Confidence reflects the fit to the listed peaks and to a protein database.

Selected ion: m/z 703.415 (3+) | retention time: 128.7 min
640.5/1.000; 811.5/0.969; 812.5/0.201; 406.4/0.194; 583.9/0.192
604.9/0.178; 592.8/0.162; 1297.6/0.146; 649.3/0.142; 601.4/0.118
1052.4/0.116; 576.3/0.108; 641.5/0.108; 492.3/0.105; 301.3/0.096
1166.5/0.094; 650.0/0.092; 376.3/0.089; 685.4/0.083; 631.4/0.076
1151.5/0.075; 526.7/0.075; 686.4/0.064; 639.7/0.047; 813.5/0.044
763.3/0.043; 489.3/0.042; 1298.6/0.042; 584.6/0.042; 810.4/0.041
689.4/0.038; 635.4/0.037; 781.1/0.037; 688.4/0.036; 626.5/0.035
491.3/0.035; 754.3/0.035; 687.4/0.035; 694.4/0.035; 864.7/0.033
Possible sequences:
1. [TMT6plex]-DALC[Nethylmaleimide]LINSIPLPQK[TMT6plex]	60%
2. none of these	40%
Neutral mass: 2107.223 Da
Annotated peaks:
ion	m/z
y1	376.3
y3	601.4
y3^2	301.3
y5	811.5
y5^2	406.4
b6^2	492.3
b8^2	592.8
b9	1297.6
b9^2	649.3
b11^2	754.3
b8-H2O	1166.5
b8-H2O^2	583.9
b9-H2O^2	640.5
y5 isotope	812.5
b9 isotope	1298.6

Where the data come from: Sample organism: Mus musculus. The peptides come from proteins digested with trypsin. Spectra were recorded on LTQ Orbitrap Velos using CID fragmentation. Fragments were measured at unit resolution, so match them within 0.5 m/z.